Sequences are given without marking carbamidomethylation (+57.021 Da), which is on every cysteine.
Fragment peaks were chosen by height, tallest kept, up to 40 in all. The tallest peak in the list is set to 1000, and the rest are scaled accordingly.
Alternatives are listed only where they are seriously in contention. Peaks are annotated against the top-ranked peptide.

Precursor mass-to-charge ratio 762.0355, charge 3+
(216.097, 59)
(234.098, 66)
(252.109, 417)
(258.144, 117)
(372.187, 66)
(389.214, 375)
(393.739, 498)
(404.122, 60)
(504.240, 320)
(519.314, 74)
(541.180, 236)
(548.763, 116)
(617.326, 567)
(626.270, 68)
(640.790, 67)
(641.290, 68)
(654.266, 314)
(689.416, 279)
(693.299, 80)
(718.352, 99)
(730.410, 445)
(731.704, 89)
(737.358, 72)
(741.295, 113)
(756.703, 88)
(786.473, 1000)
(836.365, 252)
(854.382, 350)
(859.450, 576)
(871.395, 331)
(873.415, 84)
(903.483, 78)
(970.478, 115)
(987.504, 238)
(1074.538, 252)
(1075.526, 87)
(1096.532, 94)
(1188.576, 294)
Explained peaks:
- y3, 389.214
- y4, 504.240
- y5, 617.326
- y6, 730.410
- y7, 859.450
- y8, 987.504
- y9, 1074.538
- y10, 1188.576
- b3, 404.122
- b4, 541.180
- b5, 654.266
- b6, 741.295
- b7, 854.382
- b8, 1096.532
- b8²⁺, 548.763
- y2-NH3, 258.144
- y3-NH3, 372.187
- y8-NH3, 970.478
- b7-H2O, 836.365
- b10-NH3²⁺, 640.790
- a5, 626.270
- internal SQ, 216.097
- b10-NH3²⁺+i, 641.290
Possible peptides:
  CNEHISLK[GG]NSQEILDNQK (0.99)
Molecular formula: C93H154N30O35S
Precursor error: -2.9 ppm
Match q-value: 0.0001
Protein match: Interferon-induced very large GTPase 1 (Gvin1, Q80SU7)
Neutral mass: 2283.085 Da

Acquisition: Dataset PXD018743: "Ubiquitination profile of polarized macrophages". The sample was prepared from Mus musculus. Experimental condition: material: macrophages; treatment: lipopolysaccharide; extract: K-ε-GG ubiquitin remnant peptide enrichment. The digest was prepared with trypsin. These are HCD spectra acquired on Q Exactive.